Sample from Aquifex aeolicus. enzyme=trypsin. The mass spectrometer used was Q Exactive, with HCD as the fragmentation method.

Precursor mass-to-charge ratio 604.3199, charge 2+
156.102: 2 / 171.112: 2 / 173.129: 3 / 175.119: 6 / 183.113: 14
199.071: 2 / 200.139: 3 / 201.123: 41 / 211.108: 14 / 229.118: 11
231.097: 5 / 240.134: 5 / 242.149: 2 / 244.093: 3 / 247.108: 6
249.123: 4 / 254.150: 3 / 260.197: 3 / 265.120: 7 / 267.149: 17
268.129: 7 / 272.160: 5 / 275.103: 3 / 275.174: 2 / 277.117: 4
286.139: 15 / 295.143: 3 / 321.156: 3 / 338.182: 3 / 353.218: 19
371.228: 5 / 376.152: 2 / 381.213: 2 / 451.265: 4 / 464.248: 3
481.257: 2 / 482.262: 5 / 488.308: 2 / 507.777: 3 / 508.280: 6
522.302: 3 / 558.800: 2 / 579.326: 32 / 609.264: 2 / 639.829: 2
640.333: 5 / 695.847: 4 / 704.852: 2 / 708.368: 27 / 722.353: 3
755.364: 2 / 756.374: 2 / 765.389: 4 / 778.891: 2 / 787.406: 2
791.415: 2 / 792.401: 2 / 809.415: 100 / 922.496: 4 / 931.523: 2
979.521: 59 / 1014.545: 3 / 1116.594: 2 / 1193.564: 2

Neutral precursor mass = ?
1206.625 Da, calculated as (m/z − 1.00728) × 2.

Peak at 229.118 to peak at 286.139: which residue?
A residue mass of 57.021, that of glycine (G), matches the observed gap of 57.021.

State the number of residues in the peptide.
A total of 11 residues.

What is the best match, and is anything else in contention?
EVGITEGAIYR 99%

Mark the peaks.
int GI 171.11, y1 175.12, a2 201.12, b2-H2O 211.11, b2 229.12, int TE 231.10, int GAI 242.15, int GIT-H2O 254.15, b3-H2O 268.13, int GIT 272.16, b3 286.14, y2-NH3 321.16, y2 338.18, int VGIT 371.23, b4-H2O 381.21, y3 451.27, y9-H2O++ 481.26, b5-H2O 482.26, y4 522.30, y5 579.33, y6 708.37, y7 809.42, y8 922.50, y9 979.52

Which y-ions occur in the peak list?
y1, y2, y3, y4, y5, y6, y7, y8 and y9.

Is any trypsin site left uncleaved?
Count: 0.

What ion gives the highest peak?
m/z 809.415 is assigned as y7, that is, the last 7 residues (TEGAIYR), charge 1+.

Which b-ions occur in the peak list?
b2 and b3.